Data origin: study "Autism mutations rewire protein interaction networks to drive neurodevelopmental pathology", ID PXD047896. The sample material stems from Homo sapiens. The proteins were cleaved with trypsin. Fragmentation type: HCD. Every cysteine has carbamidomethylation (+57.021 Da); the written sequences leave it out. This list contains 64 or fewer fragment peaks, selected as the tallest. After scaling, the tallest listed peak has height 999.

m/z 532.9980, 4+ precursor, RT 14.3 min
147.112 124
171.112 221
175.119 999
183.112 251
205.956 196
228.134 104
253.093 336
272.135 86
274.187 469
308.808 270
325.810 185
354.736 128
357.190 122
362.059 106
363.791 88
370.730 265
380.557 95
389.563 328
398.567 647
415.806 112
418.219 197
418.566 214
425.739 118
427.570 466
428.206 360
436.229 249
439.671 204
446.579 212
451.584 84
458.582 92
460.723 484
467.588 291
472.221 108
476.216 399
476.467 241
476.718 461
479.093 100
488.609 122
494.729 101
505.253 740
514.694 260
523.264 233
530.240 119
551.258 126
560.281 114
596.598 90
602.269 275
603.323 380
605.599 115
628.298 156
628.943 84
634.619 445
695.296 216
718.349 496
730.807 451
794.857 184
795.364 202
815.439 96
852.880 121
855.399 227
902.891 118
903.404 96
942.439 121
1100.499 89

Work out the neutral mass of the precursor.
2127.963 Da; that is (m/z − 1.00728) times 4.

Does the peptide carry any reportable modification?
No, none.

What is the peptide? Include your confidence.
GAVPTDKACESASHDNQSVR [near certain]

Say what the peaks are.
175.119 y1, 228.134 b3, 274.187 y2, 428.206 y7^2, 476.216 y17^4, 476.467 y17^4+i, 476.718 y17^4+2i, 530.240 y14^3, 602.269 y16^3, 603.323 y5, 634.619 y17^3, 695.296 y12^2, 718.349 y6, 730.807 y13^2, 794.857 y14^2, 795.364 y14^2+i, 855.399 y7, 902.891 y16^2, 942.439 y8, 1100.499 y10